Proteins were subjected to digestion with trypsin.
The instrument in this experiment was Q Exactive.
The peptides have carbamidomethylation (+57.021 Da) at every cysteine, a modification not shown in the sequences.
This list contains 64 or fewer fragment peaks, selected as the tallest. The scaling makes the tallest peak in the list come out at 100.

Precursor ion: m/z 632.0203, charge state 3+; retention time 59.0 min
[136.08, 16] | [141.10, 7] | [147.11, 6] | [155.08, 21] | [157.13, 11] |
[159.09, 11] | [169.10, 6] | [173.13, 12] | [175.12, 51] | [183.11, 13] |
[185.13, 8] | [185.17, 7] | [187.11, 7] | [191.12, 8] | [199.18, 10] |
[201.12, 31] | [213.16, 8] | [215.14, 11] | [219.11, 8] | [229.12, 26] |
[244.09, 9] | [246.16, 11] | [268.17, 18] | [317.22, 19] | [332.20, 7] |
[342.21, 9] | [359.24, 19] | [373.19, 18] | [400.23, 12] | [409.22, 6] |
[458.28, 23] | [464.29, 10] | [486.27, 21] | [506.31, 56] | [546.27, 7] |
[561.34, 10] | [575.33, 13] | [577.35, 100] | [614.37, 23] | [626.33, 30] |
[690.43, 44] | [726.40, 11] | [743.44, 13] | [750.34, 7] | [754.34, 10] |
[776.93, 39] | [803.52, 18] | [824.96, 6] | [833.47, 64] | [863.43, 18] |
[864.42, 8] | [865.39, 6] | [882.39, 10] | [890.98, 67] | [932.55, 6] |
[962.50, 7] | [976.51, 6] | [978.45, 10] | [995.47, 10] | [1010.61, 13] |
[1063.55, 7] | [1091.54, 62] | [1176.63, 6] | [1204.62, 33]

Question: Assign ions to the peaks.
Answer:
175.12 y1 +R
246.16 y2 +A
359.24 y3 +L
506.31 y4 +F
577.35 y5 +A
690.43 y6 +L
803.52 y7 +L
932.55 y8 +E
726.40 y12^2
776.93 y13^2 +T
833.47 y14^2 +L
890.98 y15^2 +D
229.12 b2 +ID
962.50 b8
1091.54 b9 +E
546.27 b9^2
1204.62 b10 +L
824.96 b14^2
201.12 a2
1063.55 a9
1176.63 a10
157.13 internal LA-CO
185.13 internal LA
191.12 internal AF-CO
215.14 internal LT
219.11 internal AF
332.20 internal LAF
136.08 Y immonium

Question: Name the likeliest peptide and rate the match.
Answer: IDLTAREYELLAFLAR
Conf.: 99%
Also possible: n/a

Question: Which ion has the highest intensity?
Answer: That's y5 at m/z 577.35, in other words the last 5 residues (AFLAR), charge 1+.

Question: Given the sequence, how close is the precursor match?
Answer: Since the calculated m/z is 632.0193, the error works out to +1.6 ppm.

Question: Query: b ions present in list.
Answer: b2, b8, b9, b10 and b14.